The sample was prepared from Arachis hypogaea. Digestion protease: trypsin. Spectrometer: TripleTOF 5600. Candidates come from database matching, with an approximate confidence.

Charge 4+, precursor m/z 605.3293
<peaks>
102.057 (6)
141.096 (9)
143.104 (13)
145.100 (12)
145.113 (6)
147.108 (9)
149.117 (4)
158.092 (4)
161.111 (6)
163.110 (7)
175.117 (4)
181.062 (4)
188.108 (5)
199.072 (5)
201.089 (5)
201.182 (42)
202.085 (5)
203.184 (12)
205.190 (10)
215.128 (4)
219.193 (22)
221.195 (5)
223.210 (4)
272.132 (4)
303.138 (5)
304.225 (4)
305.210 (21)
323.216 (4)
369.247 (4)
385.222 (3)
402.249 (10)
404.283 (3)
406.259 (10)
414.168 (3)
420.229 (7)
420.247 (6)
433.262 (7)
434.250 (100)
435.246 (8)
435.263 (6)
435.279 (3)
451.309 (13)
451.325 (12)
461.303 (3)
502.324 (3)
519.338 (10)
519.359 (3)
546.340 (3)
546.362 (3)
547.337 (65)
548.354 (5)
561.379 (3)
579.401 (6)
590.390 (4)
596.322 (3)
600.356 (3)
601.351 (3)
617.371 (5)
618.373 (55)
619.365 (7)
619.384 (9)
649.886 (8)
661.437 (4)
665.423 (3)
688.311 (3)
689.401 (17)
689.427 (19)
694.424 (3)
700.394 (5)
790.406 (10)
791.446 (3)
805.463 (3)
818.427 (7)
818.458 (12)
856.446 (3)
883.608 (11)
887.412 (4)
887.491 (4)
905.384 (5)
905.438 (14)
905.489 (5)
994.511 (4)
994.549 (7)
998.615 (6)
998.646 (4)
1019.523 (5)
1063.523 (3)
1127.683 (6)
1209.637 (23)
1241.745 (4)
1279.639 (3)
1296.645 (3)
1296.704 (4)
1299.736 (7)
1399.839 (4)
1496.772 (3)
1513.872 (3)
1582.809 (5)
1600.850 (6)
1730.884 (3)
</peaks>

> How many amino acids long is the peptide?
14 residues.

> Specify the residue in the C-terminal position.
Lysine, i.e. K.

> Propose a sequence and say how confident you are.
(itraq8)-EIAAESNTGNEDK(itraq8)K(itraq8)
Estimated probability: 99%

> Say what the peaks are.
ion	m/z
y1	451.325
y2	883.608
y3	998.646
y4	1127.683
y5	1241.745
y6^2	649.886
y7^2	700.394
y8	1513.872
y9	1600.850
b1	434.250
b2	547.337
b3	618.373
b4	689.401
b5	818.458
b6	905.489
b7	1019.523
y10-18^2	856.446
b3-18	600.356
b6-18	887.491
a1	406.259
a2	519.338
a3	590.390
tag ion	305.210